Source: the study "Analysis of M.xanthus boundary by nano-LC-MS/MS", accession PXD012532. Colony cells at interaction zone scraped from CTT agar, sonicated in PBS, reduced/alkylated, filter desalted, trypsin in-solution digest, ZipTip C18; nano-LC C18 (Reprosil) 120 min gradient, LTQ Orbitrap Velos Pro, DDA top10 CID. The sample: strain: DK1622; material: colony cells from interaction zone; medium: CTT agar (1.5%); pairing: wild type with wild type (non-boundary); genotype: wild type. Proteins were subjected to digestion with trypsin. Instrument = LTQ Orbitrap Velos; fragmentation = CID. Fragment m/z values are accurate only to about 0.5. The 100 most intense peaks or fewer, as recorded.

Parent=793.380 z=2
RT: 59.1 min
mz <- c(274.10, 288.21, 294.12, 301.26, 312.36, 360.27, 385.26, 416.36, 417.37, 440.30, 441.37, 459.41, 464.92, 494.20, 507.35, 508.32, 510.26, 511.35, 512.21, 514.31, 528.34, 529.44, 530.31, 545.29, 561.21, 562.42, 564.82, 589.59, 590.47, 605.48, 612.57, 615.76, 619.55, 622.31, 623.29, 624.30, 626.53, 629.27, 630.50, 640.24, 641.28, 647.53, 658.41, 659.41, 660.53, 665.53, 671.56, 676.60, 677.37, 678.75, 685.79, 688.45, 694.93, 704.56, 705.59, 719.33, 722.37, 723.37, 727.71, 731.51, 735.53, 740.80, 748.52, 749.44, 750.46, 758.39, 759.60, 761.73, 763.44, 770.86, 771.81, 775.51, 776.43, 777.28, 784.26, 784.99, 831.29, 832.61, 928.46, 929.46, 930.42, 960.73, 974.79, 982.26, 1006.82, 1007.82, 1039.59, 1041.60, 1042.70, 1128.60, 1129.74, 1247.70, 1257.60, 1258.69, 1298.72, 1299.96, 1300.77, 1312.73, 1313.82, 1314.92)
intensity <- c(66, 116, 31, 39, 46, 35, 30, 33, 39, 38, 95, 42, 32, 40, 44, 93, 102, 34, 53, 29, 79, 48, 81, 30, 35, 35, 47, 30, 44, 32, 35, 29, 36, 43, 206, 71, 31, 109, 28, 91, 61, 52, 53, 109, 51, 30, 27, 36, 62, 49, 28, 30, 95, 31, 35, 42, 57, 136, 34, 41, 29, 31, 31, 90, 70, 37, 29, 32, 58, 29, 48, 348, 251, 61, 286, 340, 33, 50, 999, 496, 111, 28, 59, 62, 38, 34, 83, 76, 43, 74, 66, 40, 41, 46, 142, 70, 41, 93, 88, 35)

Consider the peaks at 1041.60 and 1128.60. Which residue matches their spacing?
For a gap of 87.00, the match is serine (S), with residue mass 87.03.

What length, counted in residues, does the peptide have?
Length: 14 residues.

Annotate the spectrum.
301.26	a3
440.30	b4-H2O
441.37	b4-NH3 or y3-H2O
459.41	y3
528.34	b5-NH3
530.31	y4
545.29	b5
629.27	y11++
640.24	b6-H2O
658.41	b6
659.41	y5
660.53	y5 13C
784.26	parent-H2O++
928.46	y8
929.46	y8 13C
1039.59	b10-NH3
1041.60	y9
1042.70	y9 13C
1128.60	y10
1129.74	y10 13C
1257.60	y11

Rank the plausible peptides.
QSIESLPGDEAHFR
Estimated probability: 99%
Could also be: none in contention

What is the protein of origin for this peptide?
Peptidase, M20 (Glutamate carboxypeptidase) family (MXAN_6011, Q1CZM7), residues 265 to 278.

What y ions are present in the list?
y3, y4, y5, y8, y9, y10 and y11.

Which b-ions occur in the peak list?
b5 and b6.